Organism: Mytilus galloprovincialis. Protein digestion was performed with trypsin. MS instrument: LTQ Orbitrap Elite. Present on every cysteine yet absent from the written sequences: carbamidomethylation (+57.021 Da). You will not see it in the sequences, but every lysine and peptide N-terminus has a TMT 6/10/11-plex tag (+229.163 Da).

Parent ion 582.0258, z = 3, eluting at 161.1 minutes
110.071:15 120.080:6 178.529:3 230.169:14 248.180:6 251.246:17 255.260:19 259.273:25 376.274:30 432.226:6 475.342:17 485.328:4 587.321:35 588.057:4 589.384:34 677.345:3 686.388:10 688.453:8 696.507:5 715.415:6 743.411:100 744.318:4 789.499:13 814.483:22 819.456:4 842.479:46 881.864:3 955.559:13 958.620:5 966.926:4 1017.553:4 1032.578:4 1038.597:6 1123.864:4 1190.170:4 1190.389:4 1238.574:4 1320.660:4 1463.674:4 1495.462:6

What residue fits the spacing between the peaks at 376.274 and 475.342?
That is a gap of 99.068, so it matches valine (V) (residue mass 99.068).

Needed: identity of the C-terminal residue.
Lysine, i.e. K.

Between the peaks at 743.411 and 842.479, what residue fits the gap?
The gap is 99.068, which matches valine (V), residue mass 99.068.

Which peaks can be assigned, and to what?
230.17 = whole tag, 376.27 = y1, 475.34 = y2, 587.32 = b3, 589.38 = y3, 686.39 = b4, 688.45 = y4, 715.42 = a5, 743.41 = b5, 789.50 = y5, 814.48 = a6, 842.48 = b6, 955.56 = b7, 1038.60 = b8-H2O

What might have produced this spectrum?
LEDVGVLTVNVK
Certainty: 99%